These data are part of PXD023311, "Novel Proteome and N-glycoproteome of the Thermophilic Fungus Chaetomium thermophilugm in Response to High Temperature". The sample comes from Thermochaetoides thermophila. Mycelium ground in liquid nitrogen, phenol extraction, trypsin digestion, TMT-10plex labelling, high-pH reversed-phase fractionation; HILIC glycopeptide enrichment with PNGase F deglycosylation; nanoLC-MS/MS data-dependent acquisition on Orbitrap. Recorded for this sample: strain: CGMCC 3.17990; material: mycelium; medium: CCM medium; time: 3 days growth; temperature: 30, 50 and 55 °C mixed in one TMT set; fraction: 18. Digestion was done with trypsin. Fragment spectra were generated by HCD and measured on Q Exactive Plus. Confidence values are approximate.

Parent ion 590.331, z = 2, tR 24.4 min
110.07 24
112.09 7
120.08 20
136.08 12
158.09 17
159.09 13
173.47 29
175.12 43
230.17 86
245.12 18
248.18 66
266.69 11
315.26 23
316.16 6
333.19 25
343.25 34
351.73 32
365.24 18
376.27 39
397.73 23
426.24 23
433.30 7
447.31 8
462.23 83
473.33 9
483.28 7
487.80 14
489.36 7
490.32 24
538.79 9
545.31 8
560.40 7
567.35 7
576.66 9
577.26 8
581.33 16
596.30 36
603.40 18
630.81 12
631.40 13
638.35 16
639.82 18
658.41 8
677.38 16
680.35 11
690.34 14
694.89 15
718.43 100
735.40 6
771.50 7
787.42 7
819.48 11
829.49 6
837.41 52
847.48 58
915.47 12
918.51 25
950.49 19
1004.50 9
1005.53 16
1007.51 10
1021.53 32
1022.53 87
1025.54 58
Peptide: [+229.1629]-LFLDEASR (high)
PTMs: a TMT 6/10/11-plex tag on the N-terminus
Explained intensity: 46%
Backbone bonds with an ion: 7 of 7
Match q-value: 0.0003
Source protein: HTH myb-type domain-containing protein (CTHT_0006580, G0RYG2)
Location: 418-425
Taxon: Chaetomium thermophilum
Precursor neutral mass: 1178.647 Da
Peaks accounted for: 112.09 imm(R-NH3), 120.08 imm(F), 158.09 y1-NH3, 175.12 y1, 230.17 intact tag, 245.12 y2-NH3, 315.26 a1, 316.16 y3-NH3, 333.19 y3, 343.25 b1, 462.23 y4, 490.32 b2, 577.26 y5, 581.33 parent-H2O^2+, 603.40 b3, 690.34 y6, 718.43 b4, 819.48 a5, 837.41 y7, 847.48 b5, 918.51 b6